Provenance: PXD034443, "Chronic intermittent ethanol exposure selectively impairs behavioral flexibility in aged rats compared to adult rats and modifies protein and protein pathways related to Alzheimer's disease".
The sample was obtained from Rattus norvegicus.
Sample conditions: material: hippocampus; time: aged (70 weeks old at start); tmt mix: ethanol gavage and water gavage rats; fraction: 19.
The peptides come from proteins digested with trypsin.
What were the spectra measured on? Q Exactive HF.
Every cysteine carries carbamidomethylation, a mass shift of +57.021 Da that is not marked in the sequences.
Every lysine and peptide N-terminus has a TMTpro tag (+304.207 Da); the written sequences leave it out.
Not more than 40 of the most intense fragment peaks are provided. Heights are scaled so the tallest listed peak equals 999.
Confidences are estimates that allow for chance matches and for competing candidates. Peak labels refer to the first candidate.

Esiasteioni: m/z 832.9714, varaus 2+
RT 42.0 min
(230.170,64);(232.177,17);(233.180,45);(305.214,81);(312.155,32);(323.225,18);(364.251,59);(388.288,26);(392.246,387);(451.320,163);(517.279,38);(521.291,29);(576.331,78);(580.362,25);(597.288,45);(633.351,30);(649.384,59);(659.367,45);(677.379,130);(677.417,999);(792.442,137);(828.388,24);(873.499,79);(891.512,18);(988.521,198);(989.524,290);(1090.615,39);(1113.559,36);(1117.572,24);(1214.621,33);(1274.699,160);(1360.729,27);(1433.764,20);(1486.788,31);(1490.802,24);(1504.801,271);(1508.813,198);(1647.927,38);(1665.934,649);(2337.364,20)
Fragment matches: y1 = 451.32, y2 = 580.36, y3 = 677.42, y4 = 792.44, y5 = 891.51, b1 = 392.25, b3 = 576.33, b4 = 677.38, b6 = 873.50, b7 = 988.52, b9 = 1214.62, b4-H2O = 659.37, a1 = 364.25, a4 = 649.38, int. PVD = 312.16, int. PSTPVD = 597.29, cleaved tag = 305.21
Match: SPSTPVDPEK
Reliability: 0.99
Modified residues: only the fixed ones
Calculated mass: 1663.9278 Da
Intensity explained: 55%
Bonds covered: 8 of 9
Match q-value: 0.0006
Source protein: Calmodulin-regulated spectrin-associated protein 2 (Camsap2, D4AEC2)
Protein positions: 845-854
Protein's organism: Rattus norvegicus
Order not shown by the fragments: P2-S3